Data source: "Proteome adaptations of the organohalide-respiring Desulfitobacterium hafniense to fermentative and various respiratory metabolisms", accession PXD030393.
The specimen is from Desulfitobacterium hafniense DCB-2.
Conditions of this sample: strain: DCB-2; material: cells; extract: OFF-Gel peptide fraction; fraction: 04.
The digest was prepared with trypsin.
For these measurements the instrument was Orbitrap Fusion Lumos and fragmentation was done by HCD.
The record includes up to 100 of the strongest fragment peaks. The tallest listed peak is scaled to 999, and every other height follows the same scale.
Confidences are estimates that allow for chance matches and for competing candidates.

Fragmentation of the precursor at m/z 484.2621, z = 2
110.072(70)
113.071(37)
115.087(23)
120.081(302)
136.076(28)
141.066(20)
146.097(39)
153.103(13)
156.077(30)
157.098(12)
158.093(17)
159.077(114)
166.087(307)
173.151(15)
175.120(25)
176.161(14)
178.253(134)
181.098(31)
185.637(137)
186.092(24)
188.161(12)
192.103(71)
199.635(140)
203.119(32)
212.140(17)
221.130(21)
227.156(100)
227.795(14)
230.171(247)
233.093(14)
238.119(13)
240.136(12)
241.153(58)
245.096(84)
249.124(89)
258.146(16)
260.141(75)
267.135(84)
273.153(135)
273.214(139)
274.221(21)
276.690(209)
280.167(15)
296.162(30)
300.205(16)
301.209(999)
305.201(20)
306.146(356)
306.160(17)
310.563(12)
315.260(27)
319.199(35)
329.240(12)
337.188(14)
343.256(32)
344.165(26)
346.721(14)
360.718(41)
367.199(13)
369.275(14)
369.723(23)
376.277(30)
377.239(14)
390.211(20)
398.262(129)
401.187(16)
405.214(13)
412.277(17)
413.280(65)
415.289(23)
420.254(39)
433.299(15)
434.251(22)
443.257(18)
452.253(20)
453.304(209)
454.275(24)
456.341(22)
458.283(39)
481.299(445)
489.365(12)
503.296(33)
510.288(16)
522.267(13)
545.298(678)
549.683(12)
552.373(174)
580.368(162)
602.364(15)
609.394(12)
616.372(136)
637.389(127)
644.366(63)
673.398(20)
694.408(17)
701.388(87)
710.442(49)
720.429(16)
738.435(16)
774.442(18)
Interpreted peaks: 166.087 -> y(1) +F, 267.135 -> y(2) +T, 301.209 -> b(1) +[TMT6plex]-A, 398.262 -> b(2) +P, 545.298 -> b(3) +M[Oxidation], 644.366 -> b(4) +V, 701.388 -> b(5) +G, 249.124 -> y(2)-H2O, 306.146 -> y(3)-H2O, 405.214 -> y(4)-H2O, 481.299 -> b(3)-CH4SO, 580.368 -> b(4)-CH4SO, 637.389 -> b(5)-CH4SO, 738.435 -> b(6)-CH4SO, 273.214 -> a(1), 616.372 -> a(4), 673.398 -> a(5), 141.066 -> int(GT-H2O), 157.098 -> int(VG), 159.077 -> int(GT), 240.136 -> int(VGT-H2O), 245.096 -> int(PM[Oxidation]), 258.146 -> int(VGT), 344.165 -> int(PM[Oxidation]V), 401.187 -> int(PM[Oxidation]VG), 120.081 -> immonium F, 230.171 -> intact tag
Best match: [TMT6plex]-APM[Oxidation]VGTF, 0.99
Chemical formula: C41[13C]4H71N8[15N]O12S; Share of listed intensity explained: 62%; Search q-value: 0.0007; Protein: Acetyl-CoA carboxylase, biotin carboxyl carrier protein (Dhaf_3508, B8FQ65); Location: 550-556; Species: Desulfitobacterium hafniense; Measured neutral mass: 966.510 Da; Peptide ends: one end was not made by the enzyme